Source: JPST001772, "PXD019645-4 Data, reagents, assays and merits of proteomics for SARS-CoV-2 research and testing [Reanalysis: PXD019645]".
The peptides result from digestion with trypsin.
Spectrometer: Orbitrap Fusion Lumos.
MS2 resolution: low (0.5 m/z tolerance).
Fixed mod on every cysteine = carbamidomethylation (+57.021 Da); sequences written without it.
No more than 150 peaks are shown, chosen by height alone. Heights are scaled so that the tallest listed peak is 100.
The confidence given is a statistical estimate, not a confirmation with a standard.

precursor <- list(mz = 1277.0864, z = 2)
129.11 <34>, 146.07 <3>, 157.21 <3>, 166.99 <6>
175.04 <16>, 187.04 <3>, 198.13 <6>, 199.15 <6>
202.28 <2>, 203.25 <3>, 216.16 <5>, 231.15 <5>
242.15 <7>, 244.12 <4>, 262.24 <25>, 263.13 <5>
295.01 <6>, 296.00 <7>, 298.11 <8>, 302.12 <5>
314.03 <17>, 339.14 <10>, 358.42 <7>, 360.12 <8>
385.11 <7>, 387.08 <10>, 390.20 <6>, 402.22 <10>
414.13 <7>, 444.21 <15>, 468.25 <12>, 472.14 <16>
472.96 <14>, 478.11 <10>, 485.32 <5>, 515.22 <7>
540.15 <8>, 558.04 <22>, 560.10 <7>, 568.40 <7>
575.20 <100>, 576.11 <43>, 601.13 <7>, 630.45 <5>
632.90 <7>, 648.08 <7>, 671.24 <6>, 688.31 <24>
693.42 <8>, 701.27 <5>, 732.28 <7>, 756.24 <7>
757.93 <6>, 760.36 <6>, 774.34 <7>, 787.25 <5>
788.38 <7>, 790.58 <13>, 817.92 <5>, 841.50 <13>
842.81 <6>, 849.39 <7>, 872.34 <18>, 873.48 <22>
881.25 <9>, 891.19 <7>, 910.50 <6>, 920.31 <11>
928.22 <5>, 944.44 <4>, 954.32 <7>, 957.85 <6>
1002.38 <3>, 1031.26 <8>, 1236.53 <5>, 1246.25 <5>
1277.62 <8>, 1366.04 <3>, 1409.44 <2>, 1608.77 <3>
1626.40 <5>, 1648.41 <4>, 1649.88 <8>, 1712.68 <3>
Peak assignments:
175.04 y1+
262.24 y2+
478.11 y4+
575.20 y5+
688.31 y6+
1712.68 y16+
242.15 b2+
472.14 b4+
841.50 b8+
244.12 y2-H2O+
671.24 y6-NH3+
339.14 b3-H2O+
910.50 b9-H2O+
444.21 a4+
576.11 y5+ 13C
Call: IKDDGPSQSESATETAM[+15.9949]TLPSESR
Est. probability: 90%
Modifications: oxidation on M17
Molecular formula: C102H169N29O45S
Calculated mass: 2552.1548 Da
Intensity explained: 37%
Backbone bonds with an ion: 8 of 23
Neutral mass: 2552.158 Da
Order not fixed by the main ion series: I1-K2, G5-Q8, S9-T18, S21-E22